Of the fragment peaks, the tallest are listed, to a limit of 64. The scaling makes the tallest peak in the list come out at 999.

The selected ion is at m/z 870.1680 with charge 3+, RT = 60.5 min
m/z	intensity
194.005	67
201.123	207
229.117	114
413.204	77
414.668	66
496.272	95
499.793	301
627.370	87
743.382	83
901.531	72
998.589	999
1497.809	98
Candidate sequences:
  DIITALQLDTKLDGIPSEVLAAALK (tentative)
Measured neutral mass: 2607.482 Da
Fragment matches: 901.531 -> y9, 998.589 -> y10 +P, 499.793 -> y10++, 229.117 -> b2 +DI, 627.370 -> b6, 1497.809 -> b14, 496.272 -> b5-H2O, 201.123 -> a2, 413.204 -> internal PSEV

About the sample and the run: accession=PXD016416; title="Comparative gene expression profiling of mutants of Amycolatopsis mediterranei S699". organism=Amycolatopsis mediterranei S699. Recorded for this sample: material: cells. The protease here was trypsin. Source instrument: Q Exactive.